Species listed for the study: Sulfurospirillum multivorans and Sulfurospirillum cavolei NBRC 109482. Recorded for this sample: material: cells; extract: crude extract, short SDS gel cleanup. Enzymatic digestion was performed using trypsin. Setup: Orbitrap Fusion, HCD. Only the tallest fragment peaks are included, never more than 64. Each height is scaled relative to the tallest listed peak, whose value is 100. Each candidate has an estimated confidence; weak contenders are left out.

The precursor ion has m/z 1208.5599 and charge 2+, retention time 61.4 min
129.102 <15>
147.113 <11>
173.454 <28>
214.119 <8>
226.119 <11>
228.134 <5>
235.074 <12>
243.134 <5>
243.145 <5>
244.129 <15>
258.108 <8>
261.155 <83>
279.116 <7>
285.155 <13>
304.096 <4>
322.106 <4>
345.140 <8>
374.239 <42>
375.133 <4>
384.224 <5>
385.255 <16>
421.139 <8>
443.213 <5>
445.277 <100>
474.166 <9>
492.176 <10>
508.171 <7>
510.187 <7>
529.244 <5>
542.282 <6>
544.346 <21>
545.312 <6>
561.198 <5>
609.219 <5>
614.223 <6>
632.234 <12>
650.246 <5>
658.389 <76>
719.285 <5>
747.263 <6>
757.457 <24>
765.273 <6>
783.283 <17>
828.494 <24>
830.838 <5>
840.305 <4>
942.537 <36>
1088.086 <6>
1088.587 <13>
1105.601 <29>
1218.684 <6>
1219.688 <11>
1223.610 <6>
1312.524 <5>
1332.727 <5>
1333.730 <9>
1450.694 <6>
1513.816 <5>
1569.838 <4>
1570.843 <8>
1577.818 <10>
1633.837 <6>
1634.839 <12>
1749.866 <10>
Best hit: SSTSM[Oxidation]SADGPM[Oxidation]NLYNAVNVAINK [very strong]
Mods: oxidation on M5 and oxidation on M11
Formula: C99H162N28O38S2
Monoisotopic mass: 2415.1046 Da
Precursor mass error: +0.3 ppm
Matched intensity: 72%
Cleavages seen: 15 of 22
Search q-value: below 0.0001
Protein's organism: Sulfurospirillum multivorans
Order not fixed by the main ion series: S1-M5, S6-D8, P10-M11
Assignments:
y1 +K: 147.11
y2 +N: 261.16
y3 +I: 374.24
y4 +A: 445.28
y5 +V: 544.35
y6 +N: 658.39
y7 +V: 757.46
y8 +A: 828.49
y9 +N: 942.54
y10 +Y: 1105.60
y11 +L: 1218.68
y12 +N: 1332.73
y15 +GPM[Oxidation]: 1633.84
b5: 510.19
b8 +SAD: 783.28
b9 +G: 840.31
y1-H2O: 129.10
y2-H2O: 243.15
y2-NH3: 244.13
y15-CH4SO: 1569.84
b3-H2O: 258.11
b4-H2O: 345.14
b5-H2O: 492.18
b7-H2O: 650.25
b8-CH4SO: 719.29
b8-H2O: 765.27
int. VN: 214.12
int. NL: 228.13
int. SM[Oxidation]: 235.07
int. NAV: 285.16
int. SM[Oxidation]S-H2O: 304.10
int. SM[Oxidation]S: 322.11
int. AVNV: 384.22
int. M[Oxidation]SAD: 421.14